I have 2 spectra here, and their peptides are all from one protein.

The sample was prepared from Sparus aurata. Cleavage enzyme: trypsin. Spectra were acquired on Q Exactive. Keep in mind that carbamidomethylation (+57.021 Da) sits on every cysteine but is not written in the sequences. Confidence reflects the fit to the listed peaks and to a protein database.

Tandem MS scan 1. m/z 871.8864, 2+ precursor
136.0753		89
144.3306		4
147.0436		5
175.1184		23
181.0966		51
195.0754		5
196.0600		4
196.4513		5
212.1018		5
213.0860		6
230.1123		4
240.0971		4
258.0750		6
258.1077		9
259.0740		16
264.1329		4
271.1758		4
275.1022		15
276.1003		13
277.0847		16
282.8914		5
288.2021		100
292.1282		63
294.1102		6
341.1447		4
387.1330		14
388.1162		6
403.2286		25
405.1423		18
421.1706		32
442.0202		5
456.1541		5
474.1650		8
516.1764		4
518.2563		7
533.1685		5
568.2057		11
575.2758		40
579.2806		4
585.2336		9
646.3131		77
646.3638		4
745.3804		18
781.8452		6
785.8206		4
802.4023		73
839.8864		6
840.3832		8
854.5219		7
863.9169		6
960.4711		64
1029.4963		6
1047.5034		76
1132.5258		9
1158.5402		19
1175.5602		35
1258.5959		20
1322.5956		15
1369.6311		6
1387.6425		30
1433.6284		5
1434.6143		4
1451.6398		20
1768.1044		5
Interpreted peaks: y1 = 175.12, y2 = 288.20, y3 = 403.23, y4 = 518.26, y5 = 575.28, y6 = 646.31, y7 = 745.38, y8 = 802.40, y10 = 960.47, y11 = 1047.50, y12 = 1175.56, y13 = 1322.60, y14 = 1451.64, b2 = 292.13, b3 = 421.17, b4 = 568.21, y2-NH3 = 271.18, y11-H2O = 1029.50, y12-NH3 = 1158.54, y12-H2O 2+ = 579.28, y13-CH4SO = 1258.60, y14-CH4SO = 1387.64, y14-H2O = 1433.63, y14-NH3 = 1434.61, y15-NH3 2+ = 781.85, b2-NH3 = 275.10, a2 = 264.13, precursor-CH4SO 2+ = 839.89, internal QE-CO = 230.11, internal QE-H2O = 240.10, internal QE = 258.11, internal EM(ox)-H2O = 259.07, internal M(ox)Q = 276.10, internal EM(ox) = 277.08, internal QEM(ox)-H2O = 387.13, internal QEM(ox) = 405.14, imm(Y) = 136.08, precursor-CH4SO 2+ M+1 = 840.38
Rank 1: YQEM(ox)QSSAGVAGDDLR
Probability correct: 0.99
Runners-up: none in contention

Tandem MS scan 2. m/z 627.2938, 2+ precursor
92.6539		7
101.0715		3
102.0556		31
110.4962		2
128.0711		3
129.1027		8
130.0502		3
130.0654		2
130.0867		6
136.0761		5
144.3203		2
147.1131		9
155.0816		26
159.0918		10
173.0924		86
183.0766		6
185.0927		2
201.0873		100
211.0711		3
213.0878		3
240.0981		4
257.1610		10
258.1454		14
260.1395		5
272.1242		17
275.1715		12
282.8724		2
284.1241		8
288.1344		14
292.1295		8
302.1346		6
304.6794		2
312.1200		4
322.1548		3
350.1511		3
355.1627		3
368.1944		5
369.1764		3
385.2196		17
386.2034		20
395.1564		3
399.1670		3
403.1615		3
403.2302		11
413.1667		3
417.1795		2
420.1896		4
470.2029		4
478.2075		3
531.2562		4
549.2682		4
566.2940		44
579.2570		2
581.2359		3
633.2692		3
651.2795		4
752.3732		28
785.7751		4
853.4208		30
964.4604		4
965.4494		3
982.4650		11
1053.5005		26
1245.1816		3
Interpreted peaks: y1 = 147.11, y2 = 275.17, y3 = 403.23, y4 = 566.29, y5 = 752.37, y6 = 853.42, y7 = 982.47, y8 = 1053.50, b2 = 201.09, b3 = 272.12, y1-H2O = 129.10, y1-NH3 = 130.09, y2-H2O = 257.16, y2-NH3 = 258.15, y3-H2O = 385.22, y3-NH3 = 386.20, y4-NH3 = 549.27, y7-H2O = 964.46, b2-H2O = 183.08, a2 = 173.09, internal TW-CO = 260.14, internal AET-H2O = 284.12, internal TW = 288.13, internal YQ = 292.13, internal AET = 302.13, internal WY-CO = 322.15, internal WY = 350.15, internal ETW-H2O = 399.17, internal ETW = 417.18, internal YQQ = 420.19, internal WYQ = 478.21, internal TWYQ = 579.26, imm(Q) = 101.07, imm(E) = 102.06, imm(Y) = 136.08, imm(W) = 159.09
Rank 1: AEAETWYQQK
Probability correct: 0.99
Runners-up: none in contention

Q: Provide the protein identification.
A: Keratin 5 (LOC115584555, A0A671UA90).

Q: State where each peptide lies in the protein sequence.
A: AEAETWYQQK (343-352), YQEMQSSAGVAGDDLR (353-368).

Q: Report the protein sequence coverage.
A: 26 out of 561 residues (5%).